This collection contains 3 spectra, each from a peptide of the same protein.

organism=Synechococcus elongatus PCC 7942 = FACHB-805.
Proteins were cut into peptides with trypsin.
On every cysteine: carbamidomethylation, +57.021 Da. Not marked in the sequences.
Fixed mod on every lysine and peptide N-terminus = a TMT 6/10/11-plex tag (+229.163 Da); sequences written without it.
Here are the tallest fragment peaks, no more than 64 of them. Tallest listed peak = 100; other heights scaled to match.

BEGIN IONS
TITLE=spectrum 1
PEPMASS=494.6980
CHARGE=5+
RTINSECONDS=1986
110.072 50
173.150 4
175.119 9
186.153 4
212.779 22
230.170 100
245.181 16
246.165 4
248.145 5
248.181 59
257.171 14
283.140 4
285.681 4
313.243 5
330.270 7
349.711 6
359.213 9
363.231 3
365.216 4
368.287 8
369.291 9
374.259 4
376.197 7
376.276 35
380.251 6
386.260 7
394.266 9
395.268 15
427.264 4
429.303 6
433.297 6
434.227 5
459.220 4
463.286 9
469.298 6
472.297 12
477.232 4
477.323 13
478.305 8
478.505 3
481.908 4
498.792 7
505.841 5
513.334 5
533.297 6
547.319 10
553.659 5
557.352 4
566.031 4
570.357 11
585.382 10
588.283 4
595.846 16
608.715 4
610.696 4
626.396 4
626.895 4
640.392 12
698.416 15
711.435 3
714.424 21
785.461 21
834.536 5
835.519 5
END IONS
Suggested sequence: EILEAHKPPAGGLGAGHK
Confidence: 99%
Marked peaks: 110.072 -> imm. H, 230.170 -> whole tag, 257.171 -> y2²⁺, 283.140 -> internal PAGG, 285.681 -> y3²⁺, 349.711 -> y5²⁺, 359.213 -> b1, 365.216 -> y10³⁺, 376.276 -> y1, 427.264 -> b7³⁺, 472.297 -> b2, 498.792 -> y9²⁺, 513.334 -> y2, 547.319 -> y10²⁺, 553.659 -> b12³⁺, 570.357 -> y3, 585.382 -> b3, 595.846 -> y11²⁺, 640.392 -> b7²⁺, 698.416 -> y5, 714.424 -> b4, 785.461 -> b5

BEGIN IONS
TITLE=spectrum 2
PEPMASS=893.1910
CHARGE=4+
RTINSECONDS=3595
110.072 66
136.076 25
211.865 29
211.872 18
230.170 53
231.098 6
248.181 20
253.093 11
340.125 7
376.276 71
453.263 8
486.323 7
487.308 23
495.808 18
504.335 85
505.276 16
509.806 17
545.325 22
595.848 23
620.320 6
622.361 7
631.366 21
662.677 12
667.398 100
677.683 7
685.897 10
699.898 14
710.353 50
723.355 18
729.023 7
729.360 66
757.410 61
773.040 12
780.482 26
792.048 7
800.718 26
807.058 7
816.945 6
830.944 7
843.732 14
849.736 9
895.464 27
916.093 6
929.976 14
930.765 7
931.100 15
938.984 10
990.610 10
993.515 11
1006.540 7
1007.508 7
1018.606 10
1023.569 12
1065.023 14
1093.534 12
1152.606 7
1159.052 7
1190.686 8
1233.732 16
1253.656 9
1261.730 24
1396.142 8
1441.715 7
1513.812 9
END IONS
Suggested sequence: RIWYGIATAHDFESHDGMTEENLYQK
Confidence: 99%
Marked peaks: 110.072 -> imm. H, 136.076 -> imm. Y, 230.170 -> whole tag, 231.098 -> internal TE, 253.093 -> internal HD, 340.125 -> internal SHD, 376.276 -> y1, 453.263 -> b5²⁺, 486.323 -> y2-H2O, 487.308 -> y2-NH3, 504.335 -> y2, 505.276 -> b11³⁺, 509.806 -> b6²⁺, 545.325 -> b7²⁺, 595.848 -> b8²⁺, 622.361 -> b9-H2O²⁺, 631.366 -> b9²⁺, 667.398 -> y3, 699.898 -> b10²⁺, 710.353 -> b16³⁺, 729.360 -> b17³⁺, 757.410 -> b11²⁺, 773.040 -> b18³⁺, 780.482 -> y4, 830.944 -> b12²⁺, 849.736 -> b20³⁺, 895.464 -> b13²⁺, 929.976 -> b14-H2O²⁺, 930.765 -> b22³⁺, 931.100 -> b22³⁺ M+1, 938.984 -> b14²⁺, 990.610 -> a6, 1006.540 -> y6-NH3, 1007.508 -> b15²⁺, 1018.606 -> b6, 1023.569 -> y6, 1065.023 -> b16²⁺, 1093.534 -> b17²⁺, 1152.606 -> y7, 1159.052 -> b18²⁺, 1190.686 -> b8, 1233.732 -> a9, 1253.656 -> y8, 1261.730 -> b9, 1441.715 -> y10, 1513.812 -> b11

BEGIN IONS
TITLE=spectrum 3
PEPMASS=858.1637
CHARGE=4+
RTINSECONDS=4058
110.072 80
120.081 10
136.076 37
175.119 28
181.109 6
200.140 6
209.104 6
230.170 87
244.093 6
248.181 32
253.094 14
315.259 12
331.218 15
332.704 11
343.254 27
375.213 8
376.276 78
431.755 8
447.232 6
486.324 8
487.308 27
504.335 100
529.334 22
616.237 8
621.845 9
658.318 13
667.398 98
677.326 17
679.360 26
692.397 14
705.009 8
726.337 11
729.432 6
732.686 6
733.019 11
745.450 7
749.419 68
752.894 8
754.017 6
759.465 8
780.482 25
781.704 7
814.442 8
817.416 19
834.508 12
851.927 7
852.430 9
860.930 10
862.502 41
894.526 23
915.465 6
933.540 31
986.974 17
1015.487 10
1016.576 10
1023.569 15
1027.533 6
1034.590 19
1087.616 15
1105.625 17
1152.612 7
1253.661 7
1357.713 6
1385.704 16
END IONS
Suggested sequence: IWYGIATAHDFESHDGM[+15.9949]TEENLYQK
Confidence: 99%
Marked peaks: 110.072 -> imm. H, 120.081 -> imm. F, 136.076 -> imm. Y, 181.109 -> internal AH-CO, 209.104 -> internal AH, 230.170 -> whole tag, 244.093 -> internal EN, 253.094 -> internal HD, 315.259 -> a1, 343.254 -> b1, 376.276 -> y1, 486.324 -> y2-H2O, 487.308 -> y2-NH3, 504.335 -> y2, 529.334 -> b2, 621.845 -> b9²⁺, 658.318 -> b15³⁺, 667.398 -> y3, 677.326 -> b16³⁺, 679.360 -> b10²⁺, 692.397 -> b3, 726.337 -> b17³⁺, 749.419 -> b4, 752.894 -> b11²⁺, 780.482 -> y4, 817.416 -> b12²⁺, 834.508 -> a5, 851.927 -> b13-H2O²⁺, 852.430 -> b13-H2O²⁺ M+1, 860.930 -> b13²⁺, 862.502 -> b5, 894.526 -> y5, 933.540 -> b6, 986.974 -> b15²⁺, 1015.487 -> b16²⁺, 1016.576 -> b7-H2O, 1023.569 -> y6, 1034.590 -> b7, 1087.616 -> b8-H2O, 1105.625 -> b8, 1152.612 -> y7, 1253.661 -> y8, 1357.713 -> b10

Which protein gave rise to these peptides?
Photosystem I P700 chlorophyll a apoprotein A2 (psaB, Q31LJ1).

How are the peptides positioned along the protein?
RIWYGIATAHDFESHDGMTEENLYQK (20-45), IWYGIATAHDFESHDGMTEENLYQK (21-45), EILEAHKPPAGGLGAGHK (303-320).

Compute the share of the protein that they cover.
That is 44 of 734 residues, so 6%.